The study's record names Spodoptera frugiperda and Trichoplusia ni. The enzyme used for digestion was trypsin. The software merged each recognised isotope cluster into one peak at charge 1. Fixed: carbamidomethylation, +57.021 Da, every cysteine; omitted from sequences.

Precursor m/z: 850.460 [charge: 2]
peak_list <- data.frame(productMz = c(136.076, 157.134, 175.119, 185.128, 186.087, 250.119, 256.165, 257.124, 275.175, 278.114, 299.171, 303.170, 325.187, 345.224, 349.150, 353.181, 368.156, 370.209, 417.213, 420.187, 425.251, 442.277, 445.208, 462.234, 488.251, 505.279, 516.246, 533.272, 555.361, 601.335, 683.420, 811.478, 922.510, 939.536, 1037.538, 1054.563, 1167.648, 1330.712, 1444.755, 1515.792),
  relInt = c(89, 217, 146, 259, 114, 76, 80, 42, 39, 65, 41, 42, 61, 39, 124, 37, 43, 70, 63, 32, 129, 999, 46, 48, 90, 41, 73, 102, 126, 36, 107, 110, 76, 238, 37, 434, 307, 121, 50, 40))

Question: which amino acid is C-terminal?
That is arginine (R).

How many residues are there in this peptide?
Its length is 15 residues.

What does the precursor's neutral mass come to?
1698.905 Da [(m/z − 1.00728) × 2].

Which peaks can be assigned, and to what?
175.119	y1
345.224	y3
442.277	y4
555.361	y5
683.420	y6
811.478	y7
939.536	y8
1054.563	y9
1167.648	y10
1330.712	y11
1444.755	y12
1515.792	y13
185.128	b2
256.165	b3
370.209	b4
533.272	b5
425.251	y4-NH3
922.510	y8-NH3
1037.538	y9-NH3
353.181	b4-NH3
516.246	b5-NH3
157.134	a2
505.279	a5
186.087	internal-AN
250.119	internal-NY-CO
257.124	internal-QQ
278.114	internal-NY
299.171	internal-LAN
349.150	internal-ANY
462.234	internal-LANY
136.076	Imm-Y

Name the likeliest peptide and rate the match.
ALANYIDQQQIPGLR, near certain, 99%